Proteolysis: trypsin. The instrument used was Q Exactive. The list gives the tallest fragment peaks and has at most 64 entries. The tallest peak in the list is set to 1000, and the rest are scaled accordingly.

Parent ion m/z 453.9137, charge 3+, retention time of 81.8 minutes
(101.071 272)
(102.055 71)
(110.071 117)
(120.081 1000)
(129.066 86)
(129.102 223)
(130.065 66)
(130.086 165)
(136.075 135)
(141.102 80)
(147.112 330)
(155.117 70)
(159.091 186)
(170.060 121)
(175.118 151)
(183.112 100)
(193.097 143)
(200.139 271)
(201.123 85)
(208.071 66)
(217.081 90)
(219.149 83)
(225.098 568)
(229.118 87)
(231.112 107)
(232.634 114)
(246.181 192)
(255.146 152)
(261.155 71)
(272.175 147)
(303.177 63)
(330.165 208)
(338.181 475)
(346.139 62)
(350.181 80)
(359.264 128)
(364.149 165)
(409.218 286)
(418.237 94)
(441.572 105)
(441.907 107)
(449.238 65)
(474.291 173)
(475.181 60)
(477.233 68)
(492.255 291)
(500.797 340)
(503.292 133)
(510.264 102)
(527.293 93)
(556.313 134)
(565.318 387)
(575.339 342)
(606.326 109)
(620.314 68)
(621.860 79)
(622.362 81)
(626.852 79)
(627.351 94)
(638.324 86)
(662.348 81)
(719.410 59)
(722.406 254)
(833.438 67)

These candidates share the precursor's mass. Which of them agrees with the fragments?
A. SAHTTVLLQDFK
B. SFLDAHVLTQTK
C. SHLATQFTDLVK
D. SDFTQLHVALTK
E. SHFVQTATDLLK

SHLATQFTDLVK, listed as C.

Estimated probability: 99%
Fragment assignments:
ion	m/z
y(1)	147.112
y(2)	246.181
y(3)	359.264
y(4)	474.291
y(5)	575.339
y(6)	722.406
b(2)	225.098
b(3)	338.181
b(4)	409.218
b(5)	510.264
b(6)	638.324
y(1)-H2O	129.102
y(1)-NH3	130.086
y(7)-NH3	833.438
b(5)-H2O	492.255
b(6)-H2O	620.314
int. DL-CO	201.123
int. TD	217.081
int. DL	229.118
int. TDL	330.165
int. FTD-H2O	346.139
int. FTD	364.149
int. FTDL	477.233
Imm-Q	101.071
Imm-H	110.071
Imm-F	120.081